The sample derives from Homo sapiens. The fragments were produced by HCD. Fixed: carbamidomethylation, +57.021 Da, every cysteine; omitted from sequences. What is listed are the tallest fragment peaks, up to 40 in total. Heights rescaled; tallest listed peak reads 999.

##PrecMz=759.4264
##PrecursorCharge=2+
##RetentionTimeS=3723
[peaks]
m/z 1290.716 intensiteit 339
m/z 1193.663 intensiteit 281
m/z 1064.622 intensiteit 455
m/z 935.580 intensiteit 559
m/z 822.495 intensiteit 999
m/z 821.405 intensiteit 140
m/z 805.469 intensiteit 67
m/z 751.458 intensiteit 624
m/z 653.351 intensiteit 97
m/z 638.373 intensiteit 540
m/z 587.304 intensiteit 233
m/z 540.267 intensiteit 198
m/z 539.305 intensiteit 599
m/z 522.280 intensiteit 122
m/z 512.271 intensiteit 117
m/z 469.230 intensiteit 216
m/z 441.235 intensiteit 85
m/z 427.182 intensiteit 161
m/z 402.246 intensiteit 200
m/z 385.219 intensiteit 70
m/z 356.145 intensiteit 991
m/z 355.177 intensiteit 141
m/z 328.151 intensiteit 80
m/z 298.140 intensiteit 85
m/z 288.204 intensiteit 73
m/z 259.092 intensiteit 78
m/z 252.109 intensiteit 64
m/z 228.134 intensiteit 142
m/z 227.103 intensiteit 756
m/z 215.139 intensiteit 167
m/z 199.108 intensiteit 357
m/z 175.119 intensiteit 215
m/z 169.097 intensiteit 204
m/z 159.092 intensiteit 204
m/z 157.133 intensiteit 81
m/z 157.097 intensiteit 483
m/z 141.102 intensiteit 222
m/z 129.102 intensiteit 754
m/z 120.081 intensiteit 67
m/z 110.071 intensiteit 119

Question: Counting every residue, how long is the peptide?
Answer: Length: 13 residues.

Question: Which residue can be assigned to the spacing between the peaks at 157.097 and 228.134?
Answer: gap=71.037; residue=alanine (A); residue mass=71.037

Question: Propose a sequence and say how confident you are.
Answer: {"(carb)-IAPEELALVHNLR": "near certain"}

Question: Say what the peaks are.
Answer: {"y1": 175.119, "y2": 288.204, "y3": 402.246, "y4": 539.305, "y5": 638.373, "y6": 751.458, "y7": 822.495, "y8": 935.580, "y9": 1064.622, "y10": 1193.663, "y11": 1290.716, "b1": 157.097, "b2": 228.134, "y3-NH3": 385.219, "y4-NH3": 522.280, "y7-NH3": 805.469, "a1": 129.102, "internal AP-CO": 141.102, "internal AP": 169.097, "internal PE-CO": 199.108, "internal PE": 227.103, "internal HN": 252.109, "internal EE": 259.092, "internal APE": 298.140, "internal PEE": 356.145, "internal APEE": 427.182, "internal PEEL": 469.230, "internal PEELA": 540.267, "internal PEELAL": 653.351, "H immonium": 110.071}

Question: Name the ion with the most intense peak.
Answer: For m/z 822.495, the assignment is y7: the last 7 residues (ALVHNLR), charge 1+.